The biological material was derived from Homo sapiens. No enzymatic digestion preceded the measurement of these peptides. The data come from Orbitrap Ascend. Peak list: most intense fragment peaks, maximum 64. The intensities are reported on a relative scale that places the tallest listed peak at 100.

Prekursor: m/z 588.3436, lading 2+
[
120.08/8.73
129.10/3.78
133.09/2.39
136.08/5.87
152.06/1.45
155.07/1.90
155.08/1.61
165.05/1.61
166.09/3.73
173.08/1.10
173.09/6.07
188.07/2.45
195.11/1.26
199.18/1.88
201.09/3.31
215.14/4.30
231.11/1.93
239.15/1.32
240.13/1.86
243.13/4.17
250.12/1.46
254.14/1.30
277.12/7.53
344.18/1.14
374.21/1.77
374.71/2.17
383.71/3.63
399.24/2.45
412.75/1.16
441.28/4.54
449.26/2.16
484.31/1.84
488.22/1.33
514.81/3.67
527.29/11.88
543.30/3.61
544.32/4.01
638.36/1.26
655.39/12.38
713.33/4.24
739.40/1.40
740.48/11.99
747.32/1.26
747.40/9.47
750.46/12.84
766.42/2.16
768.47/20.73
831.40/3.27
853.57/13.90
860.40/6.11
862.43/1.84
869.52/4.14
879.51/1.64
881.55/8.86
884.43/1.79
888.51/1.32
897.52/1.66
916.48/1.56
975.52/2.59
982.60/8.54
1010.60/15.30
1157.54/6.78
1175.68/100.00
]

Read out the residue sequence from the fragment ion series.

Charge 2+ and m/z 588.3436 put the neutral mass of the precursor at 1174.673 Da.

b-ion series, N-terminus onward, starting at 1.007 (a proton):
b(n) 399.24: +398.23 = a gap of unknown composition
b(n) 527.29: +128.05 = Q
b(n) 655.39: +128.10 = K
b(n) 768.47: +113.08 = L/I
b(n) 881.55: +113.08 = L/I
b(n) 1010.60: +129.05 = E
MH+ less water exceeds the last b ion by 147.07, corresponding to F

Combined: [398.23 Da]QKLLEF. These steps give only the mass of each gap. I and L are not distinguished.

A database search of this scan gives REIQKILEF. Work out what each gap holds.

REI weighs 398.228, for the gap of 398.23.
The whole peptide comes to 1174.671 Da, against 1174.673 measured.

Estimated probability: 99%
Peak labels: 166.09 y1 +F; 399.24 b3 +REI; 527.29 b4 +Q; 655.39 b5 +K; 768.47 b6 +I; 881.55 b7 +L; 441.28 b7 2+; 1010.60 b8 +E; 277.12 y2-H2O; 638.36 b5-NH3; 750.46 b6-H2O; 740.48 a6; 853.57 a7; 982.60 a8; 1175.68 precursor; 484.31 internal KILE; 120.08 imm. F